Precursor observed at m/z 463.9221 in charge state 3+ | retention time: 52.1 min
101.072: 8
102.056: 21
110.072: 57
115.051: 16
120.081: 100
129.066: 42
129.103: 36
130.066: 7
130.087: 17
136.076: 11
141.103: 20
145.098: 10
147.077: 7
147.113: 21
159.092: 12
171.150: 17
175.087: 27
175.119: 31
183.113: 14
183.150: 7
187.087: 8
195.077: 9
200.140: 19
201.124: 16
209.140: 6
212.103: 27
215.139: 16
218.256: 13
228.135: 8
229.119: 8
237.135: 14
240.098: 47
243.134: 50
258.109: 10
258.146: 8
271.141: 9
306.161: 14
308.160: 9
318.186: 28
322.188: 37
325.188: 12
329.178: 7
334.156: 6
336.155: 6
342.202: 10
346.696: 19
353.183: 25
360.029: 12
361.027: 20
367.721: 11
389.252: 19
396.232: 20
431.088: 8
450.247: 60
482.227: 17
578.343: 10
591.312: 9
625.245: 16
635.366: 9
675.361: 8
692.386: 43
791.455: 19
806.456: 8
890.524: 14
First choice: EQLEVVK[GG]QFR
Estimated confidence: near certain
Modified residues: a diglycine remnant of ubiquitin on K7
Chemical formula: C61H100N18O19
Calculated mass: 1388.7412 Da
Matched intensity: 40%
Bonds covered: 7 of 9
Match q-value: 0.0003
From protein: Fanconi anemia group M protein (FANCM, Q8IYD8)
Position in protein: 524-533
Species: Homo sapiens
Measured neutral mass: 1388.744 Da
Ions assigned: y1 at 175.119; y2 at 322.188; y3 at 450.247; y4 at 692.386; y4^2+ at 346.696; y5 at 791.455; y5^2+ at 396.232; y6 at 890.524; b2 at 258.109; y4-NH3 at 675.361; b2-H2O at 240.098; b3-H2O at 353.183; b4-H2O at 482.227; a1 at 102.056; int. LEV at 342.202; Q immonium at 101.072; F immonium at 120.081

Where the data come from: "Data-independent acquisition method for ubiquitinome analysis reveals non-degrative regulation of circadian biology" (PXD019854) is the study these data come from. Source organism: Homo sapiens. Experimental condition: strain: U2OS; material: cells; treatment: MG132 (proteasome inhibitor); dose: 10 µM; time: 4 h; medium: DMEM with 10% fetal bovine serum; extract: diGly (K-ε-GG) antibody enrichment; fraction: pool P2. Enzyme: trypsin. MS instrument: Q Exactive | fragmentation: HCD.